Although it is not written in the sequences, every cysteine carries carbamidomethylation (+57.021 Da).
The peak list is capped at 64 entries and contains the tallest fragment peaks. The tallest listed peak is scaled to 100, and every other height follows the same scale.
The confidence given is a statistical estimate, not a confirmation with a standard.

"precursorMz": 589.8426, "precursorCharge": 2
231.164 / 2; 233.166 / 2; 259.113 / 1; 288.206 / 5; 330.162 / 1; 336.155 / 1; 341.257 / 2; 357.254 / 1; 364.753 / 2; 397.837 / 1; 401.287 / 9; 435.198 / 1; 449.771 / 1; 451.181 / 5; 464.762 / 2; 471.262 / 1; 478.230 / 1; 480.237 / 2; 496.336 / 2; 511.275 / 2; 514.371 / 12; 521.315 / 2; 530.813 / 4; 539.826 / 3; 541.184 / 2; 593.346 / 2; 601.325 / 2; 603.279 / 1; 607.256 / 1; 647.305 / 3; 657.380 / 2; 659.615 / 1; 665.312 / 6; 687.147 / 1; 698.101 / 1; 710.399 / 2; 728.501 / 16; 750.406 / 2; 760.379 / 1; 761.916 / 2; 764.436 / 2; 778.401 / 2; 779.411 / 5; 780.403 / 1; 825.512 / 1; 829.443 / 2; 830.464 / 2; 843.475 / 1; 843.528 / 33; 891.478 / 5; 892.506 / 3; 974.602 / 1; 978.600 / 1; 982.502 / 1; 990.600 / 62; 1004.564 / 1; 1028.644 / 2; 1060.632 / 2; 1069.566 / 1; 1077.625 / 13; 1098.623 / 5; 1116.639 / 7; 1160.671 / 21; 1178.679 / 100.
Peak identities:
y2	288.21
b3	336.16
y5^2+	364.75
y3	401.29
b4	451.18
y4	514.37
b5-H2O	647.31
b5	665.31
y5	728.50
a6	750.41
b6-H2O	760.38
b6	778.40
y6-H2O	825.51
y6	843.53
b7	891.48
y7	990.60
b8	1004.56
y8	1077.63
p	1178.68
Candidate: TSFDK[+86.0368]ILLR
How sure: 0.90
Alternatives: none in contention
Chemical formula: C54H91N13O16 | Share of listed intensity explained: 72% | Observed mass: 1177.671 Da | Order not fixed by the main ion series: none

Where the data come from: Material from Mus musculus was analysed. Experimental condition: material: kidney. Peptides were generated by digestion with trypsin. The data come from timsTOF Pro. Multiply charged fragments may be listed at their singly charged m/z, since the data were charge-deconvoluted.